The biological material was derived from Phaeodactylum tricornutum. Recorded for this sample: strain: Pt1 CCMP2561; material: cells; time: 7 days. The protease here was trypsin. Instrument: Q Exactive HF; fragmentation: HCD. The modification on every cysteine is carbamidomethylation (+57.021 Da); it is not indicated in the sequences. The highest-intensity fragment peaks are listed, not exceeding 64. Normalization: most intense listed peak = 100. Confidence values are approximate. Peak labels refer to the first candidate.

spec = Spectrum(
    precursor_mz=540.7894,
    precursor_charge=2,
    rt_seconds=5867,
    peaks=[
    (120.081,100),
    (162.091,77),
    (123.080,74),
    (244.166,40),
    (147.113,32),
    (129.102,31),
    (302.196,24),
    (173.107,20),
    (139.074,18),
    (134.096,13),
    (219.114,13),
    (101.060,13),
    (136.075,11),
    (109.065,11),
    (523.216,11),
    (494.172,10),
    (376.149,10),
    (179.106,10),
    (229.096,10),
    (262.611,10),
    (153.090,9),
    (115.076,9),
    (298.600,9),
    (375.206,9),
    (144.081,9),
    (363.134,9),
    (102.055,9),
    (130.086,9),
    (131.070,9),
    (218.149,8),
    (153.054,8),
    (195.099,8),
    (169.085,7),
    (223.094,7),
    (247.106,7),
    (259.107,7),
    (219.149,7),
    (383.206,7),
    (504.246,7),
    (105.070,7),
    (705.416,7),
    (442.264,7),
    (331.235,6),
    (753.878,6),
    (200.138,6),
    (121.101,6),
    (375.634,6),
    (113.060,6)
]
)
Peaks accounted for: 147.113 y1, 218.149 y2, 331.235 y3, 247.106 b2, 376.149 b3, 523.216 b4, 129.102 y1-H2O, 130.086 y1-NH3, 200.138 y2-H2O, 442.264 y4-NH3, 229.096 b2-H2O, 162.091 a1, 219.114 a2, 504.246 int. EFVQ, 102.055 imm(E), 120.081 imm(F)
Possible identities:
- [Acetyl]-FGEFVQLAK: 0.85
PTMs: acetylation on the N-terminus
Explained intensity: 46%
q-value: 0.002
Protein match: Phosphoenolpyruvate/phosphate translocator (Tpt1, Q84XB7)
Species: Phaeodactylum tricornutum
Measured neutral mass: 1079.564 Da
Order not shown by the fragments: F1-G2, V5-Q6